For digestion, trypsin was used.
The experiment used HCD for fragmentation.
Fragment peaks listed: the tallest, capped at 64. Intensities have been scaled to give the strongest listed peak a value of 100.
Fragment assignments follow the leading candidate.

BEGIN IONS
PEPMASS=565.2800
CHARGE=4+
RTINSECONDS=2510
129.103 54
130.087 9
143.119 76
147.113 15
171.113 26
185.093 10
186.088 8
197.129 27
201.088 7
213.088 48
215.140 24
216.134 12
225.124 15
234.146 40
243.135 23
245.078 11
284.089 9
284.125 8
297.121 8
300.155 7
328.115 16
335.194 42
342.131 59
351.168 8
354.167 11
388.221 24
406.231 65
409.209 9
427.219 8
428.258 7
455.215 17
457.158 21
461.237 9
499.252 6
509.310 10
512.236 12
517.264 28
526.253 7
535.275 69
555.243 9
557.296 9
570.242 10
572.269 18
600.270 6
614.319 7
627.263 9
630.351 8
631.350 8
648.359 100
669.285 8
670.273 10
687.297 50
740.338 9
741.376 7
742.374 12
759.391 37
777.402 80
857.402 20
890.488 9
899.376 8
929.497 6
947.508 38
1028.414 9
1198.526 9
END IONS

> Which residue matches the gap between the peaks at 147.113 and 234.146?
Observed difference: 87.033. Matching residue: serine (S). Residue mass: 87.032.

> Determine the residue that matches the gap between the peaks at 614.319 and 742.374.
A residue mass of 128.059, that of glutamine (Q), matches the observed gap of 128.055.

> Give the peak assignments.
147.113 [y1 +K], 234.146 [y2 +S], 335.194 [y3 +T], 406.231 [y4 +A], 535.275 [y5 +E], 648.359 [y6 +L], 777.402 [y7 +E], 890.488 [y8 +I], 947.508 [y9 +G], 171.113 [b2 +AV], 557.296 [b5 +KEE], 614.319 [b6 +G], 742.374 [b7 +Q], 857.402 [b8 +D], 1198.526 [b11 +PDE], 129.103 [y1-H2O], 130.087 [y1-NH3], 216.134 [y2-H2O], 388.221 [y4-H2O], 517.264 [y5-H2O], 630.351 [y6-H2O], 759.391 [y7-H2O], 929.497 [y9-H2O], 143.119 [a2], 185.093 [internal DP-CO], 186.088 [internal GQ], 201.088 [internal EA], 213.088 [internal DP], 215.140 [internal EI-CO], 225.124 [internal EI-H2O], 243.135 [internal EI], 245.078 [internal DE], 300.155 [internal EIG], 328.115 [internal DPD], 342.131 [internal PDE], 455.215 [internal PDEI], 457.158 [internal DPDE], 512.236 [internal PDEIG]

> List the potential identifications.
AVKEEGQDPDEIGIELEATSK, 0.99

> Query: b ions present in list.
b2, b5, b6, b7, b8 and b11.

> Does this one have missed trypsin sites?
The peptide has 1, after K3.